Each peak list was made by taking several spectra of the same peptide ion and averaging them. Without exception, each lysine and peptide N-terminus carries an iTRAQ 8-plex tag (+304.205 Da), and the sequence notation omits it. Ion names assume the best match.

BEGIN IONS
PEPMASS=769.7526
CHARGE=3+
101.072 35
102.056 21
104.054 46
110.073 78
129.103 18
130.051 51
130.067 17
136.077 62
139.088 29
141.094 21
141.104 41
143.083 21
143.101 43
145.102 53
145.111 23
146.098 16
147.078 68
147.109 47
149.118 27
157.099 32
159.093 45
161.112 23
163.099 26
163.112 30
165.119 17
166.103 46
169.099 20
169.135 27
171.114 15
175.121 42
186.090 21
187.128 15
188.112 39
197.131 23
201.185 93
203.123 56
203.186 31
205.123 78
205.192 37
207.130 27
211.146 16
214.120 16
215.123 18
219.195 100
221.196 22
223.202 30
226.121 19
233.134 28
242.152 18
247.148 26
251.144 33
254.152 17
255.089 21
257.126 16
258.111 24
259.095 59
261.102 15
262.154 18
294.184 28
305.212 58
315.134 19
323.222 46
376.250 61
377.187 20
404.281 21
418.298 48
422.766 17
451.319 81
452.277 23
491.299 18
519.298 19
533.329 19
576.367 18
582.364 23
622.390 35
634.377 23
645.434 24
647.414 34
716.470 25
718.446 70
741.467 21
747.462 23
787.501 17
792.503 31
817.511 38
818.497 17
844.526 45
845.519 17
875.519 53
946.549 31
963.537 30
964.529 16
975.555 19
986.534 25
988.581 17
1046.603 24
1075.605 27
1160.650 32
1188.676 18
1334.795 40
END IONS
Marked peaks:
147.078 y1 +Q
963.537 y10
418.298 b1 +L
645.434 b3 +QV
716.470 b4 +A
787.501 b5 +A
844.526 b6 +G
975.555 b7 +M
1046.603 b8 +A
1160.650 b9 +N
130.051 y1-NH3
257.126 y2-H2O
258.111 y2-NH3
315.134 y3-NH3
101.072 imm Q
104.054 imm M
305.212 intact tag
845.519 b6+i
964.529 y10+i
Best candidate: LQVAAGMANPSPPVGPALGQQ
Assignment confidence: 90%
Elemental formula: C94[13C]7H167N28[15N]O30S
Calculated monoisotopic mass: 2306.2360 Da
Bonds covered: 10 of 20
Taxon: Escherichia coli
Residues the ladder does not order: Q2-V3, P10-S11, P12-Q20

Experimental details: The sample derives from Escherichia coli. Which fragmentation method? HCD.